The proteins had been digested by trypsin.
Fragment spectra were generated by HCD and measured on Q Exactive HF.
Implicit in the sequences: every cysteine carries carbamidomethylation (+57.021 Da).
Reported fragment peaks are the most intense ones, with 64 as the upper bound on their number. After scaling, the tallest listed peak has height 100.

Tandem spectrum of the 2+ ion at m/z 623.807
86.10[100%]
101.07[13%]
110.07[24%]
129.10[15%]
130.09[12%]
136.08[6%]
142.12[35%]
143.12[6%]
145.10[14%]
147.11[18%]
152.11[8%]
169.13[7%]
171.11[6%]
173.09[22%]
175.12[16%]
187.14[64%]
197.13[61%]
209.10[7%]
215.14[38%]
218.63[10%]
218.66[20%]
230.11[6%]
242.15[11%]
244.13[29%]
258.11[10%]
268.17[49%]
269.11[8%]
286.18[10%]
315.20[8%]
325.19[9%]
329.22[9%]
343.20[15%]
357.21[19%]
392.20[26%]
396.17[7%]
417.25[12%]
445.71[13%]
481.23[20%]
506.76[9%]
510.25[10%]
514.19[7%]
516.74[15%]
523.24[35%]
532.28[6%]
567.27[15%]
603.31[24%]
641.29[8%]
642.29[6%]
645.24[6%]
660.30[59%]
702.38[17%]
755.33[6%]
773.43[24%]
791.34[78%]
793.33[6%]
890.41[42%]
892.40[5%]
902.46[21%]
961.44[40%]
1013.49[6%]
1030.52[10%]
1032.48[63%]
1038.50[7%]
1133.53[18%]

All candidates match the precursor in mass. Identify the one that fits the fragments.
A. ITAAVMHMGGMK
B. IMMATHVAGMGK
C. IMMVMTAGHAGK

A, peptide ITAAVMHMGGMK. How many b and y ions match? 17 for A, 4 for B and 3 for C.

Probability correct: 99%
Annotation: 86.10 [imm L/I]; 791.34 [y7]; 187.14 [a2]; 1032.48 [y10]; 197.13 [b2-H2O]; 660.30 [y6]; 268.17 [b3-H2O]; 890.41 [y8]; 961.44 [y9]; 215.14 [b2]; 523.24 [y5]; 244.13 [TAA internal]; 392.20 [y4]; 110.07 [imm H]; 173.09 [TA internal]; 481.23 [y9²⁺]; 357.21 [b4]; 1133.53 [y11]; 147.11 [y1]; 516.74 [y10²⁺]; 129.10 [y1-H2O]; 567.27 [y11²⁺]; 145.10 [TA-CO internal]; 445.71 [y8²⁺]; 130.09 [y1-NH3]; 242.15 [AAV internal]; 286.18 [b3]; 329.22 [a4]; 269.11 [MH internal]; 396.17 [y7²⁺]; 143.12 [AV-CO internal]; 171.11 [AV internal]
Further peaks fit a co-eluting peptide: LTQEAVADLER/2 at m/z 622.83, with 175.12 [y1]; 343.20 [b3]; 417.25 [y3]; 532.28 [y4]; 603.31 [y5]; 702.38 [y6]; 902.46 [y8]; 1030.52 [y9]